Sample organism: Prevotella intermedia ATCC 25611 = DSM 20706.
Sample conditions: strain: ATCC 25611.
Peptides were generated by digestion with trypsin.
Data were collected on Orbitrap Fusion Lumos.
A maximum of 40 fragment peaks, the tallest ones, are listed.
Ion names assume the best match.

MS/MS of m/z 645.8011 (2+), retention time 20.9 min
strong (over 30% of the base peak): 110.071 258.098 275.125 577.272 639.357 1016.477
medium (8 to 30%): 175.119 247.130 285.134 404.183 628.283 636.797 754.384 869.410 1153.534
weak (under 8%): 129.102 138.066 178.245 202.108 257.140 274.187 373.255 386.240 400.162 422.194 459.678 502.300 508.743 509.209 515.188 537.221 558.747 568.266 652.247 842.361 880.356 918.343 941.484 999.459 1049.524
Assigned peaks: 175.119 (y1 +R); 274.187 (y2 +V); 373.255 (y3 +V); 502.300 (y4 +E); 639.357 (y5 +H); 754.384 (y6 +D); 869.410 (y7 +D); 1016.477 (y8 +F); 508.743 (y8++); 1153.534 (y9 +H); 577.272 (y9++); 275.125 (b2 +HH); 422.194 (b3 +F); 537.221 (b4 +D); 652.247 (b5 +D); 918.343 (b7 +HE); 459.678 (b7++); 509.209 (b8++ +V); 558.747 (b9++ +V); 999.459 (y8-NH3); 568.266 (y9-H2O++); 404.183 (b3-H2O); 247.130 (a2); 636.797 (prec-H2O++); 257.140 (int. HF-CO); 285.134 (int. HF); 400.162 (int. HFD); 515.188 (int. HFDD); 110.071 (imm H)
Sequences that fit: {"HHFDDHEVVR": 0.99}
Modifications: none | Elemental formula: C56H79N19O17 | Mass error: -1.9 ppm | Intensity explained: 87% | Bond coverage: 9 of 9 | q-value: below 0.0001 | Source protein: UDP-N-acetylmuramoyl-L-alanyl-D-glutamate--2,6-diaminopimelate ligase (murE, A0A2M8MBC5) | Taxon: Prevotella intermedia | Precursor neutral mass: 1289.588 Da | Order taken from the database: none